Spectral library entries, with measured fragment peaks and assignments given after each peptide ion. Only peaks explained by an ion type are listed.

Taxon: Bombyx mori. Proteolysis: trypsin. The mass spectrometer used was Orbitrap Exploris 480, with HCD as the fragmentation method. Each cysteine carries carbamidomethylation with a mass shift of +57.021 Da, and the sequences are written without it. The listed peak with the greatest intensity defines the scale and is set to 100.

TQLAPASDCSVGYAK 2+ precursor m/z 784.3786
pic 169.098 / 4 "internal-AP"
pic 202.120 / 5 "a2"
pic 212.104 / 5 "b2-H2O"
pic 218.152 / 4 "y2"
pic 230.115 / 100 "b2"
pic 242.151 / 3 "internal-QL"
pic 256.131 / 2 "internal-PAS"
pic 325.190 / 4 "b3-H2O"
pic 326.174 / 3 "b3-NH3"
pic 343.200 / 46 "b3"
pic 371.159 / 5 "internal-PASD"
pic 381.215 / 2 "y3"
pic 396.228 / 2 "b4-H2O"
pic 414.238 / 8 "b4"
pic 438.239 / 8 "y4"
pic 531.190 / 3 "internal-PASDC"
pic 537.307 / 2 "y5"
pic 577.765 / 8 "y11²⁺"
pic 613.285 / 2 "y12²⁺"
pic 618.224 / 2 "internal-PASDCS"
pic 624.343 / 3 "y6"
pic 899.402 / 4 "y8"
pic 986.435 / 8 "y9"
pic 1057.469 / 6 "y10"
pic 1136.519 / 3 "y11-H2O"
pic 1154.524 / 57 "y11"
pic 1225.562 / 13 "y12"
pic 1338.646 / 9 "y13"
Chance of being right: 99%